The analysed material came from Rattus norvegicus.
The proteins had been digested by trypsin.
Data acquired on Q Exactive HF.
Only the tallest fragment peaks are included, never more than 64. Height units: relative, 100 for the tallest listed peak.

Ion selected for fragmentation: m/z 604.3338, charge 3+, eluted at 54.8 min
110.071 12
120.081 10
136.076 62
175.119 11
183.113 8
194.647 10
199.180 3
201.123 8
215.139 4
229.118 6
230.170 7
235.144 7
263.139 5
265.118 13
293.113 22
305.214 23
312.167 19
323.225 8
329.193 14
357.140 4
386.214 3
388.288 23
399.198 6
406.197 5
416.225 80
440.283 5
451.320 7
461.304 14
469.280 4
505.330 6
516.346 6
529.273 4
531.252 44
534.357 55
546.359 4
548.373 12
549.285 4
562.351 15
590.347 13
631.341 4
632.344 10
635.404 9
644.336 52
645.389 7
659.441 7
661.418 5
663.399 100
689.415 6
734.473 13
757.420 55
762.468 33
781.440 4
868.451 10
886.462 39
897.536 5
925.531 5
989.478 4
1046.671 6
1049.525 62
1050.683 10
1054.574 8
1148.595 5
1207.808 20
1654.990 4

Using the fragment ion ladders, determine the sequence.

Precursor m/z = 604.3338, charge = 3+, neutral mass = 1809.980 Da.

The y series goes from the C-terminus, and its starting value is water plus a proton (19.018):
y1 175.119: +156.101 = R
y3 329.193: +154.074 = perhaps G + P (order unknown)
y4 416.225: +87.032 = S
y5 531.252: +115.027 = D
y6 644.336: +113.084 = L/I
y7 757.420: +113.084 = L/I
y8 886.462: +129.042 = E
y9 1049.525: +163.063 = Y
y10 1148.595: +99.070 = V
What is left from the last y ion to MH+: 662.39 = a gap (residues unknown)

With a proton (1.007) as the starting point, the b ladder from the N-terminus reads:
b2 534.357: +533.350 = perhaps K(+304.21) + T (order unknown)
b3 663.399: +129.042 = E
b4 762.468: +99.069 = V
b5 925.531: +163.063 = Y
b6 1054.574: +129.043 = E

What the steps support is [gap 533.350]EVYELLDS[gap 154.074]R; they leave the rest open. L = Leu or Ile.

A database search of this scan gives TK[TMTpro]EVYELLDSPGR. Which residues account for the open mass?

533.350 = TK[TMTpro] (calculated 533.350)
154.074 = PG (calculated 154.074)
Calculated mass 1809.980 Da; observed 1809.980 Da.

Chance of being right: 99%
Explained peaks: y1 +R = 175.119 | y3 +PG = 329.193 | y4 +S = 416.225 | y5 +D = 531.252 | y6 +L = 644.336 | y7 +L = 757.420 | y8 +E = 886.462 | y9 +Y = 1049.525 | y10 +V = 1148.595 | b2 +TK[TMTpro] = 534.357 | b3 +E = 663.399 | b4 +V = 762.468 | b5 +Y = 925.531 | b6 +E = 1054.574 | y3-NH3 = 312.167 | y4-NH3 = 399.198 | y8-H2O = 868.451 | b2-H2O = 516.346 | b3-H2O = 645.389 | a3 = 635.404 | a4 = 734.473 | a5 = 897.536 | internal EV-CO = 201.123 | internal EV = 229.118 | internal VY-CO = 235.144 | internal VY = 263.139 | internal YE-CO = 265.118 | internal YE = 293.113 | internal DSPG = 357.140 | internal YEL = 406.197 | internal K[TMTpro]E = 562.351 | internal K[TMTpro]EV = 661.418 | imm(Y) = 136.076 | intact tag = 305.214